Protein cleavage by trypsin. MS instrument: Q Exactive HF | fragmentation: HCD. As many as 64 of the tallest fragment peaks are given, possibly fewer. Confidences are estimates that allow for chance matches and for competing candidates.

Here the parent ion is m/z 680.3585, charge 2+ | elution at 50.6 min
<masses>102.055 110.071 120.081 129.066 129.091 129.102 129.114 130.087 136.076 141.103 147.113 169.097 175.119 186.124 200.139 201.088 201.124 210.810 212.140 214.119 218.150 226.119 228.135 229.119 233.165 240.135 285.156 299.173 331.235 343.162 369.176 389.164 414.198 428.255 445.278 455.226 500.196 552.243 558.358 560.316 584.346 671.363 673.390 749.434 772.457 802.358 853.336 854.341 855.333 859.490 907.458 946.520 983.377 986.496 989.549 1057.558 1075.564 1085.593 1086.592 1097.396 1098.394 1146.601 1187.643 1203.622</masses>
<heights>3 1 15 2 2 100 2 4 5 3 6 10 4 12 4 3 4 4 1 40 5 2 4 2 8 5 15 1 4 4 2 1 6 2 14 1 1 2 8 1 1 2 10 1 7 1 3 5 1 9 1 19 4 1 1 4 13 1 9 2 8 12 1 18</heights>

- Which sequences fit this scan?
    (cam)-VGAESSVDINLAK (prob. 0.85)

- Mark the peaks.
  102.06 (immonium E) | 129.07 (internal-GA) | 129.10 (a1) | 130.09 (y1-NH3) | 147.11 (y1) | 186.12 (a2) | 200.14 (y2-H2O) | 201.09 (internal-AE) | 201.12 (y2-NH3) | 214.12 (b2) | 218.15 (y2) | 228.14 (internal-IN) | 229.12 (internal-DI) | 285.16 (b3) | 299.17 (internal-NLA) | 331.24 (y3) | 343.16 (internal-DIN) | 389.16 (internal-SSVD) | 414.20 (b4) | 428.26 (y4-NH3) | 445.28 (y4) | 558.36 (y5) | 673.39 (y6) | 772.46 (y7) | 802.36 (b8) | 859.49 (y8) | 946.52 (y9) | 1057.56 (y10-H2O) | 1075.56 (y10) | 1146.60 (y11) | 1203.62 (y12)

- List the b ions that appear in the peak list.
  b2, b3, b4 and b8.

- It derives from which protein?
  Bifunctional carbon monoxide dehydrogenase/acetyl-CoA synthase, subunit delta (CD630_07250, Q189S1), residues 178 to 190.

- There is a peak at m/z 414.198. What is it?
  The peak at m/z 414.198 is the ion b4, which here means the first 4 residues (VGAE), charge 1+.

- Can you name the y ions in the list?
  y1, y2, y3, y4, y5, y6, y7, y8, y9, y10, y11 and y12.